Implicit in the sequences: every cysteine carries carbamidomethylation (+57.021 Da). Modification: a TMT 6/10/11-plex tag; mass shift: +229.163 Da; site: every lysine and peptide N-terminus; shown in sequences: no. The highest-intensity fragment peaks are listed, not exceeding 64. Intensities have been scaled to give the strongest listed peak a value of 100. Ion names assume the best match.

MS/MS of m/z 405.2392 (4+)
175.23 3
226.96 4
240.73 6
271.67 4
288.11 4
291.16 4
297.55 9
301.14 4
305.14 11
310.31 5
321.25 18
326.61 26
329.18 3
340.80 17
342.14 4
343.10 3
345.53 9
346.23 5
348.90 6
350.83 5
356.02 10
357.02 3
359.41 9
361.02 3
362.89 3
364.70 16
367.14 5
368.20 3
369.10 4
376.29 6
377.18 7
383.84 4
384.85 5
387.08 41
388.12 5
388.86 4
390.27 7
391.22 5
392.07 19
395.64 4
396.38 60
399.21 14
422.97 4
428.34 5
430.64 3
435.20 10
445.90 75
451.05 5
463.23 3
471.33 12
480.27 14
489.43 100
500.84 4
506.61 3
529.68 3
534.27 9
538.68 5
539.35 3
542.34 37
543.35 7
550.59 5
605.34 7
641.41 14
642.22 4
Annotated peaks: {"175.23": "y(1)", "445.90": "y(8)(2+)", "297.55": "y(8)(3+)", "489.43": "y(9)(2+)", "326.61": "y(9)(3+)", "329.18": "b(1)", "428.34": "b(2)", "542.34": "b(3)", "641.41": "b(4)", "480.27": "y(9)-H2O(2+)", "399.21": "b(6)-H2O(2+)", "345.53": "y(6)(2+) or y(3)", "543.35": "b(3)+i", "642.22": "b(4)+i"}
Possible identities:
* VVNVSSLAHHLGR	99%
Formula: C68[13C]4H121N22[15N]O19
Precursor mass error: -2.3 ppm
Bond coverage: 6 of 12
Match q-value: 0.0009

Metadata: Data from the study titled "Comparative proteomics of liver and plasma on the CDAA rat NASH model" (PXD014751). organism=Rattus norvegicus. Experimental condition: strain: Han Wistar (RjHan:WI); time: 12 weeks on diet; diet: CDAA and CSAA animals mixed in one TMT plex. Proteolytic enzyme: trypsin. The instrument in this experiment was Orbitrap Fusion Lumos; ions were fragmented by CID. Fragment masses are of low resolution, good to about 0.5 m/z.